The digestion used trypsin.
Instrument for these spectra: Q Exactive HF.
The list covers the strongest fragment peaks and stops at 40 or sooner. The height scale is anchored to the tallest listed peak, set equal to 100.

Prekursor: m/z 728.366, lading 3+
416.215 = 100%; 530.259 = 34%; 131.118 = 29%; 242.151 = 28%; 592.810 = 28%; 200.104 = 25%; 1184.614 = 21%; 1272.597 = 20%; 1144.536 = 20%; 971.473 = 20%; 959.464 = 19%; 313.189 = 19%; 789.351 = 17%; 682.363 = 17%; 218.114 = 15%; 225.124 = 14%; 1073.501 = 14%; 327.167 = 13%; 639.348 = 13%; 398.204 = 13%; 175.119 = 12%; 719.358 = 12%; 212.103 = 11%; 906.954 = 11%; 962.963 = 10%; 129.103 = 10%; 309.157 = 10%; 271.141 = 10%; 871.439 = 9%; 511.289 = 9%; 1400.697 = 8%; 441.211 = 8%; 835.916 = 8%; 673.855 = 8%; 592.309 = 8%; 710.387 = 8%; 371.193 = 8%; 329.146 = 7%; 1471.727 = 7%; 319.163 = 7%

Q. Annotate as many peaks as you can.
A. 175.12 [y_1]; 789.35 [y_6]; 959.46 [y_8]; 1073.50 [y_9]; 1144.54 [y_10]; 1272.60 [y_11]; 1400.70 [y_12]; 1471.73 [y_13]; 835.92 [y_15 2+]; 871.44 [y_16 2+]; 906.95 [y_17 2+]; 971.47 [y_18 2+]; 242.15 [b_2]; 371.19 [b_3]; 962.96 [y_18-NH3 2+]; 225.12 [b_2-NH3]; 271.14 [internal AAQ]; 329.15 [internal QEA]

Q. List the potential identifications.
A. LQEAAAQAKQANGLNQENER
Match confidence: firm

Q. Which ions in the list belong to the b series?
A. b2 and b3.

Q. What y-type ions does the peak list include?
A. y1, y6, y8, y9, y10, y11, y12, y13, y15, y16, y17 and y18.

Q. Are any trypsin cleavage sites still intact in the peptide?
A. Missed cleavages: 1; C-terminal to K9.

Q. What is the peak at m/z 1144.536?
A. What appears at m/z 1144.536 is y_10, namely the last 10 residues (ANGLNQENER), charge 1+.